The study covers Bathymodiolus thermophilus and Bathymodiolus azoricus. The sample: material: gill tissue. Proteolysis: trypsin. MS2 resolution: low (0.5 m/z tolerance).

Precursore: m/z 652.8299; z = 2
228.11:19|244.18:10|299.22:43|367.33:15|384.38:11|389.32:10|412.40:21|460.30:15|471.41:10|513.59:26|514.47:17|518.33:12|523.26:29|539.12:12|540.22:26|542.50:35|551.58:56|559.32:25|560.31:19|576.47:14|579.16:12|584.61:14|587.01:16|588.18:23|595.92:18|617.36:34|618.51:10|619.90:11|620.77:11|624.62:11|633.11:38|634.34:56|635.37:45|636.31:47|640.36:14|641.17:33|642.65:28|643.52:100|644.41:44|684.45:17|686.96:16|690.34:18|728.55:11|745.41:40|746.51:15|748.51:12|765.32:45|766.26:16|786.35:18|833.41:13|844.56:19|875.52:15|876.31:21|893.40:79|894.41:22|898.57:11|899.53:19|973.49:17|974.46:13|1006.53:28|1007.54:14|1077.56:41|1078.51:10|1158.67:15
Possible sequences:
1. INAIQIEM(ox)DNK (high)
Elemental formula: C54H93N15O20S
Calculated monoisotopic mass: 1303.6442 Da
Error: +0.8 ppm
Share of listed intensity explained: 34%
Cleavages seen: 6 of 10
Observed mass: 1303.645 Da
Order taken from the database: I1-N2, I6-E7, M8-N10
Marked peaks:
228.11:19 (b2)|244.18:10 (y2-NH3)|299.22:43 (b3)|367.33:15 (?)|384.38:11 (a4)|389.32:10 (?)|412.40:21 (b4)|460.30:15 (?)|471.41:10 (?)|513.59:26 (?)|514.47:17 (?)|518.33:12 (?)|523.26:29 (y4)|539.12:12 (?)|540.22:26 (b5)|542.50:35 (?)|551.58:56 (?)|559.32:25 (?)|560.31:19 (?)|576.47:14 (?)|579.16:12 (?)|584.61:14 (?)|587.01:16 (?)|588.18:23 (?)|595.92:18 (?)|617.36:34 (?)|618.51:10 (?)|619.90:11 (?)|620.77:11 (?)|624.62:11 (?)|633.11:38 (?)|634.34:56 (?)|635.37:45 (?)|636.31:47 (?)|640.36:14 (?)|641.17:33 (?)|642.65:28 (?)|643.52:100 (prec-H2O++)|644.41:44 (?)|684.45:17 (?)|686.96:16 (?)|690.34:18 (?)|728.55:11 (?)|745.41:40 (?)|746.51:15 (?)|748.51:12 (?)|765.32:45 (y6)|766.26:16 (y6 M+1)|786.35:18 (?)|833.41:13 (?)|844.56:19 (?)|875.52:15 (?)|876.31:21 (?)|893.40:79 (y7)|894.41:22 (y7 M+1)|898.57:11 (?)|899.53:19 (?)|973.49:17 (?)|974.46:13 (?)|1006.53:28 (y8)|1007.54:14 (y8 M+1)|1077.56:41 (y9)|1078.51:10 (y9 M+1)|1158.67:15 (b10)